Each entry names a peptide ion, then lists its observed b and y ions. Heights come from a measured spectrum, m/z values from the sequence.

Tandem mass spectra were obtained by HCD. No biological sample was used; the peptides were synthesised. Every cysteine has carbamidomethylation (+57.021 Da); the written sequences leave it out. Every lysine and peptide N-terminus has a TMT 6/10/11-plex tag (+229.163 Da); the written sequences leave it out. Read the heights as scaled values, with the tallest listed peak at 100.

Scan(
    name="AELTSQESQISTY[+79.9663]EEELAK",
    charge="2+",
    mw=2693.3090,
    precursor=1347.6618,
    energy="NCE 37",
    peak_list=[(301.207, 37, "b1"), (376.276, 100, "y1"), (430.250, 95, "b2"), (447.313, 61, "y2"), (543.334, 49, "b3"), (560.397, 41, "y3"), (644.382, 40, "b4"), (689.440, 27, "y4"), (731.414, 24, "b5"), (818.482, 20, "y5"), (859.472, 34, "b6"), (947.525, 17, "y6"), (988.515, 45, "b7"), (1075.547, 22, "b8"), (1190.554, 9, "y7"), (1203.605, 44, "b9"), (1291.602, 14, "y8"), (1316.690, 27, "b10"), (1378.634, 32, "y9"), (1491.718, 9, "y10")]
)

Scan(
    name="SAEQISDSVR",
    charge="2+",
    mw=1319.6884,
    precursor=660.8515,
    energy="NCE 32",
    peak_list=[(175.119, 40, "y1"), (274.187, 5, "y2"), (317.202, 14, "b1"), (361.219, 100, "y3"), (388.239, 10, "b2"), (476.246, 3, "y4"), (517.282, 21, "b3"), (563.278, 7, "y5"), (645.341, 35, "b4"), (676.362, 6, "y6"), (758.425, 27, "b5"), (804.421, 15, "y7"), (845.457, 9, "b6"), (933.464, 9, "y8"), (960.484, 86, "b7"), (1004.501, 16, "y9"), (1047.516, 19, "b8"), (1146.584, 15, "b9")]
)

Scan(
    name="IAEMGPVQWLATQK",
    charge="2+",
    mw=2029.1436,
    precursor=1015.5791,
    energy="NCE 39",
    peak_list=[(343.254, 66, "b1"), (376.276, 51, "y1"), (414.291, 46, "b2"), (504.334, 33, "y2"), (543.334, 100, "b3"), (605.382, 45, "y3"), (674.374, 42, "b4"), (676.419, 49, "y4"), (731.396, 40, "b5"), (789.503, 27, "y5"), (828.449, 6, "b6"), (927.517, 21, "b7"), (975.582, 18, "y6"), (1055.576, 29, "b8"), (1103.641, 9, "y7"), (1202.709, 1, "y8"), (1241.655, 10, "b9"), (1299.762, 5, "y9"), (1354.739, 7, "b10"), (1356.784, 10, "y10"), (1425.776, 3, "b11"), (1487.824, 2, "y11"), (1526.824, 1, "b12"), (1616.867, 1, "y12"), (1687.904, 2, "y13")]
)

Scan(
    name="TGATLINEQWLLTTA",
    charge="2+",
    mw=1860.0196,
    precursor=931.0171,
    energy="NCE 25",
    peak_list=[(191.103, 12, "y2"), (292.150, 16, "y3"), (405.234, 9, "y4"), (459.276, 6, "b3"), (518.318, 3, "y5"), (560.324, 3, "b4"), (673.408, 16, "b5"), (786.492, 53, "b6"), (832.456, 3, "y7"), (900.535, 19, "b7"), (1029.578, 19, "b8"), (1157.636, 100, "b9"), (1343.716, 34, "b10"), (1456.800, 28, "b11"), (1569.884, 22, "b12")]
)

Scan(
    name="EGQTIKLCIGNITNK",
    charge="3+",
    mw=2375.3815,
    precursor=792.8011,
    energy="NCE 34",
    peak_list=[(359.213, 47, "b1"), (376.276, 44, "y1"), (416.234, 13, "b2"), (490.319, 42, "y2"), (544.293, 18, "b3"), (558.345, 78, "b6²⁺"), (591.366, 82, "y3"), (614.887, 58, "b7²⁺"), (645.341, 22, "b4"), (694.902, 100, "b8²⁺"), (704.450, 24, "y4"), (751.444, 40, "b9²⁺"), (758.425, 27, "b5"), (779.955, 40, "b10²⁺"), (809.989, 24, "y10²⁺"), (818.493, 20, "y5"), (836.976, 69, "b11²⁺"), (866.531, 11, "y11²⁺"), (875.515, 58, "y6"), (893.518, 20, "b12²⁺"), (917.055, 9, "y12²⁺"), (944.042, 16, "b13²⁺"), (988.599, 18, "y7"), (1001.064, 9, "b14²⁺"), (1009.595, 22, "y14²⁺"), (1148.630, 18, "y8"), (1261.714, 11, "y9")]
)

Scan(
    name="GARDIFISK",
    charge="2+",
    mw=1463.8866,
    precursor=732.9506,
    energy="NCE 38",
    peak_list=[(287.192, 14, "b1"), (358.229, 11, "b2"), (376.276, 96, "y1"), (463.308, 100, "y2"), (514.330, 46, "b3"), (554.340, 23, "y7²⁺"), (576.392, 35, "y3"), (629.357, 74, "b4"), (723.460, 52, "y4"), (836.544, 81, "y5"), (889.509, 21, "b6"), (951.571, 36, "y6"), (1002.593, 17, "b7"), (1089.625, 22, "b8")]
)

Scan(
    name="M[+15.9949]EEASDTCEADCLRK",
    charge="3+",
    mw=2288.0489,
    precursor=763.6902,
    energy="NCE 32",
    peak_list=[(376.276, 14, "y1"), (403.249, 86, "y4²⁺"), (496.281, 29, "y6²⁺"), (691.342, 100, "y9²⁺"), (827.890, 29, "y12²⁺"), (892.411, 14, "y13²⁺"), (908.387, 14, "b6"), (956.933, 29, "y14²⁺")]
)

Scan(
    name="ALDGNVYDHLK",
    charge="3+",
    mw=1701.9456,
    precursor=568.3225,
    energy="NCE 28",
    peak_list=[(313.713, 69, "y3²⁺"), (371.226, 21, "y4²⁺"), (376.276, 100, "y1"), (414.291, 4, "b2"), (452.758, 36, "y5²⁺"), (489.360, 75, "y2"), (502.292, 6, "y6²⁺"), (529.318, 29, "b3"), (559.314, 5, "y7²⁺"), (587.825, 25, "y8²⁺"), (607.804, 59, "b9²⁺"), (626.419, 36, "y3"), (664.346, 23, "b10²⁺"), (700.383, 58, "b5"), (741.446, 32, "y4"), (799.451, 41, "b6"), (904.509, 22, "y5"), (962.514, 11, "b7"), (1077.541, 43, "b8")]
)

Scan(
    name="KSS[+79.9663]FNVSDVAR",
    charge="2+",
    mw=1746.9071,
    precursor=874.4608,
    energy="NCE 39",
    peak_list=[(175.119, 67, "y1"), (246.156, 13, "y2"), (345.224, 100, "y3"), (460.251, 7, "y4"), (547.283, 7, "y5"), (551.789, 2, "b5²⁺"), (587.428, 28, "b1"), (646.352, 6, "y6"), (674.460, 5, "b2"), (702.352, 2, "b8²⁺"), (760.395, 6, "y7"), (907.463, 10, "y8")]
)

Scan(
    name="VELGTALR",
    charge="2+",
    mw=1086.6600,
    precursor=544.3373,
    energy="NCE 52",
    peak_list=[(175.119, 100, "y1"), (288.203, 8, "y2"), (329.239, 30, "b1"), (359.240, 5, "y3"), (458.281, 51, "b2"), (460.288, 2, "y4"), (517.309, 4, "y5"), (571.365, 14, "b3"), (628.387, 27, "b4"), (630.393, 8, "y6"), (729.434, 11, "b5"), (759.436, 3, "y7"), (800.472, 2, "b6")]
)

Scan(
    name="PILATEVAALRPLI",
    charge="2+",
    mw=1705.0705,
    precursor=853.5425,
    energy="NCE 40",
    peak_list=[(245.186, 10, "y2"), (327.223, 7, "b1"), (342.239, 27, "y3"), (440.307, 100, "b2"), (498.340, 11, "y4"), (553.391, 61, "b3"), (624.428, 41, "b4"), (682.461, 8, "y6"), (682.927, 38, "b11²⁺"), (725.476, 20, "b5"), (753.498, 13, "y7"), (787.995, 7, "b13²⁺"), (852.567, 32, "y8"), (854.518, 71, "b6"), (953.587, 28, "b7"), (981.609, 15, "y9"), (1024.624, 21, "b8"), (1082.657, 21, "y10"), (1095.661, 20, "b9"), (1153.694, 49, "y11"), (1208.745, 8, "b10"), (1266.778, 32, "y12")]
)

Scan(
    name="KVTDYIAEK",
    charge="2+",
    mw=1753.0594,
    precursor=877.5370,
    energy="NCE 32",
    peak_list=[(376.276, 83, "y1"), (505.318, 21, "y2"), (576.355, 43, "y3"), (587.428, 43, "b1"), (686.497, 21, "b2"), (689.440, 17, "y4"), (689.903, 9, "b8²⁺"), (787.544, 10, "b3"), (852.503, 86, "y5"), (902.571, 100, "b4"), (1065.635, 18, "b5"), (1068.578, 19, "y7"), (1167.646, 22, "y8"), (1178.719, 20, "b6"), (1378.798, 23, "b8")]
)